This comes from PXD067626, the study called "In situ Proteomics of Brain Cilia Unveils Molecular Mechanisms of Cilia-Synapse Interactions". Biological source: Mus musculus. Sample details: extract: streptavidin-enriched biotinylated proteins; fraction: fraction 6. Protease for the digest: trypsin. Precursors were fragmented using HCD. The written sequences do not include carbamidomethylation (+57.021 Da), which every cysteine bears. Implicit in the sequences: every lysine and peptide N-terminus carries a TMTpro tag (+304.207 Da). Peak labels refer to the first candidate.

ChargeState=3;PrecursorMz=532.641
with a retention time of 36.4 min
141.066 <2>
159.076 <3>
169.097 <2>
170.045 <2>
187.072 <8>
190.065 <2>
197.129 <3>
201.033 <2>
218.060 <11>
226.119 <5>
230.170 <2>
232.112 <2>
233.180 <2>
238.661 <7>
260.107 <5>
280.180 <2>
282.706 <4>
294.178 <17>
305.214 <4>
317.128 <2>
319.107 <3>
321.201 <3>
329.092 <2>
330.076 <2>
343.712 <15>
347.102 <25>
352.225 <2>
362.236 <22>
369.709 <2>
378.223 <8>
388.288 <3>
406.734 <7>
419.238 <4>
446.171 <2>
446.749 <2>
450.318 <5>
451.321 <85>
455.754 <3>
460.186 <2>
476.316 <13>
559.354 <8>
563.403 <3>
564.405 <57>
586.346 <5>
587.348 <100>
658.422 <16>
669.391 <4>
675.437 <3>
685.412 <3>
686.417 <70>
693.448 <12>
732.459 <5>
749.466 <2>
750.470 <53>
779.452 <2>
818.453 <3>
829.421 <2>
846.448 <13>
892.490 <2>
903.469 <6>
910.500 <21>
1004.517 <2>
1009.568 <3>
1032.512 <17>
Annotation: 159.076 [internal GE-28], 187.072 [internal GE], 190.065 [internal CG-28], 218.060 [internal CG], 226.119 [internal PQ], 232.112 [internal VC-28], 260.107 [internal VC], 282.706 [y2^2+], 305.214 [whole tag], 317.128 [internal VCG], 329.092 [internal CGE-18], 347.102 [internal CGE], 362.236 [b1], 446.171 [internal VCGE], 446.749 [y5-18^2+], 451.321 [y1], 455.754 [y5^2+], 460.186 [internal CGEL], 559.354 [a3], 564.405 [y2], 587.348 [b3], 658.422 [a4], 669.391 [b4-17], 675.437 [y3-18], 686.417 [b4], 693.448 [y3], 732.459 [y4-18], 750.470 [y4], 818.453 [a5], 829.421 [b5-17], 846.448 [b5], 892.490 [y5-18], 903.469 [b6], 910.500 [y5], 1004.517 [a7], 1009.568 [y6], 1032.512 [b7]
Best match: GPQVCGELK (almost certain, 99%)
PTMs: only the fixed ones | Intensity explained: 83% | Backbone bonds with an ion: 7 of 8 | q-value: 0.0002 | From protein: AHNAK nucleoprotein (Ahnak, E9Q616) | Location: 5206-5214 | Measured neutral mass: 1594.901 Da | Order not fixed by the main ion series: P2-Q3